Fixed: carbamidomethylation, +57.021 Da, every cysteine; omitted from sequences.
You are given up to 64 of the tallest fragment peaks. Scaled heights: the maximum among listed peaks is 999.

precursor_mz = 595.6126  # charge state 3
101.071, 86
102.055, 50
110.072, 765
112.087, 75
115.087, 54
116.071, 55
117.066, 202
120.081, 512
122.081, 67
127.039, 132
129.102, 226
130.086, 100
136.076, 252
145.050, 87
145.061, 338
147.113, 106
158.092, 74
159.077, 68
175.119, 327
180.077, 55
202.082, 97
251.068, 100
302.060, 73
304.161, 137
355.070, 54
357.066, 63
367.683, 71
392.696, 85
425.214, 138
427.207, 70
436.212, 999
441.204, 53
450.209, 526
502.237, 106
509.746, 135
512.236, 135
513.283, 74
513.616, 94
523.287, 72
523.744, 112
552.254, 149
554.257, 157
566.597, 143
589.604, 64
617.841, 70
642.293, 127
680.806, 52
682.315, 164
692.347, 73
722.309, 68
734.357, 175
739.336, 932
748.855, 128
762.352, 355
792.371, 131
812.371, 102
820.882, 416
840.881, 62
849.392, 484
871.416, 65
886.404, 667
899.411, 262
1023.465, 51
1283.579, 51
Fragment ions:
* 175.119 = y1+ +R
* 425.214 = y3+ +SY
* 554.257 = y4+ +E
* 682.315 = y5+ +Q
* 739.336 = y6+ +G
* 886.404 = y7+ +F
* 1023.465 = y8+ +H
* 512.236 = y8++
* 1283.579 = y10+ +PY
* 642.293 = y10++
* 748.855 = y12++ +GR
* 792.371 = y13++ +S
* 820.882 = y14++ +G
* 849.392 = y15++ +G
* 566.597 = y15+++
* 145.061 = b2+ +SG
* 202.082 = b3+ +G
* 502.237 = b6+ +SGR
* 762.352 = b8+ +PY
* 899.411 = b9+ +H
* 450.209 = b9++
* 523.744 = b10++ +F
* 552.254 = b11++ +G
* 680.806 = b13++ +QE
* 158.092 = y1-NH3+
* 722.309 = y6-NH3+
* 812.371 = y14-NH3++
* 840.881 = y15-NH3++
* 441.204 = b9-H2O++
* 117.066 = a2+
* 734.357 = a8+
* 871.416 = a9+
* 589.604 = precursor-H2O+++
* 101.071 = Q immonium
* 102.055 = E immonium
* 110.072 = H immonium
* 112.087 = R-NH3 immonium
* 120.081 = F immonium
* 136.076 = Y immonium
Match: SGGSGRPYHFGQESYR
Posterior probability: 0.99
Other candidates: none in contention
Modified residues: none; Error: +7.5 ppm; Explained intensity: 73%; Bond coverage: 12 of 15; Protein match: Cupin type-1 domain-containing protein (CFC21_068117, A0A9R1KPG0); Protein positions: 48-63; Species: Triticum aestivum

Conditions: The sample: material: painting ground layer (canvas). Digest: trypsin. The spectra come from Q Exactive HF, and fragmentation was by HCD.